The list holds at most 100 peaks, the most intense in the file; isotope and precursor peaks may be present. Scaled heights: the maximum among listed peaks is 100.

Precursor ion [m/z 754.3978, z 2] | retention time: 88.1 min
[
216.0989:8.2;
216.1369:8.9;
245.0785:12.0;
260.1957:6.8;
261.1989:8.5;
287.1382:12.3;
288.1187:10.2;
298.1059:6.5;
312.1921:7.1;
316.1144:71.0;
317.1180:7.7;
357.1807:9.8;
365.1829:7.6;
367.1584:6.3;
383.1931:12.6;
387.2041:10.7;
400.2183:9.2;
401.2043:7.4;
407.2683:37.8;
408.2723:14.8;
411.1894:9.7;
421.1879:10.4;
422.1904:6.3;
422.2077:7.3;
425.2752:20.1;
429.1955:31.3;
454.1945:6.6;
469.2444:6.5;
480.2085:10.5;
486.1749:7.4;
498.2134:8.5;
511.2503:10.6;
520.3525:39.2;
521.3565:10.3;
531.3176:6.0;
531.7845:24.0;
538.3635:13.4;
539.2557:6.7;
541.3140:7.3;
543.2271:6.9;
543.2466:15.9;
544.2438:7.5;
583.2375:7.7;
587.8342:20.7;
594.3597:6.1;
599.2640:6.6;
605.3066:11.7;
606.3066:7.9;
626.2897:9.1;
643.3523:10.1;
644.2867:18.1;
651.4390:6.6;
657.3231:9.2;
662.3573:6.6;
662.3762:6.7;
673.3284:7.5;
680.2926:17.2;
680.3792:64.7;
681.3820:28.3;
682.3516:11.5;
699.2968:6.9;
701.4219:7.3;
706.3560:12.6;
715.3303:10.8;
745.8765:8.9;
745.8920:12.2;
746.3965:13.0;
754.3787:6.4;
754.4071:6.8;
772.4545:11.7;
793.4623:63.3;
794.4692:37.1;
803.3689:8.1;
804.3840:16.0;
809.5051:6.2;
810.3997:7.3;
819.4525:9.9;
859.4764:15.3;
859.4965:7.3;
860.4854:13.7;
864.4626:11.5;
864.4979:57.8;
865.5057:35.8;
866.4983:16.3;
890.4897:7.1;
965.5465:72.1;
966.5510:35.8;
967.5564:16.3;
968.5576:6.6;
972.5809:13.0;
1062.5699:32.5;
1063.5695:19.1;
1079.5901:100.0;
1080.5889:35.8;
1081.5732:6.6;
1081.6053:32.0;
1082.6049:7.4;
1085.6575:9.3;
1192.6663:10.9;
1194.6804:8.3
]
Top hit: ADELNTALC(cam)LFLK
Match confidence: almost certain
Molecular formula: C67H110N16O21S; Calculated mass: 1506.7752 Da; Precursor error: +3.9 ppm; Share of listed intensity explained: 64%; Bond coverage: 9 of 12; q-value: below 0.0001; Order not fixed by the main ion series: A1-E3, L12-K13
Annotated peaks: 216.0989 is internal NT, 245.0785 is internal DE, 260.1957 is y2, 288.1187 is a3, 298.1059 is b3-H2O, 316.1144 is b3, 317.1180 is b3 13C, 387.2041 is internal LC(cam)L, 400.2183 is internal LNTA, 401.2043 is a4, 407.2683 is y3, 408.2723 is y3 13C, 411.1894 is b4-H2O, 421.1879 is internal C(cam)LF, 422.1904 is internal C(cam)LF 13C, 429.1955 is b4, 520.3525 is y4, 521.3565 is y4 13C, 531.7845 is y9-NH3²⁺, 543.2466 is b5, 587.8342 is y10-H2O²⁺, 644.2867 is b6, 680.3792 is y5, 681.3820 is y5 13C, 715.3303 is b7, 745.8765 is precursor-NH3²⁺, 793.4623 is y6, 794.4692 is y6 13C, 810.3997 is b8-H2O, 864.4979 is y7, 865.5057 is y7 13C, 965.5465 is y8, 966.5510 is y8 13C, 967.5564 is y8 13C2, 968.5576 is y8 13C3, 1062.5699 is y9-NH3, 1063.5695 is y9-NH3 13C, 1079.5901 is y9, 1080.5889 is y9 13C, 1192.6663 is y10

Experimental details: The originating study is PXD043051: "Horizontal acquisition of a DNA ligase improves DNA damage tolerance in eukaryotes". Species of origin: Adineta vaga. Experimental condition: material: whole animal soluble protein extract. Enzyme used for proteolysis: trypsin. Instrument | timsTOF Pro.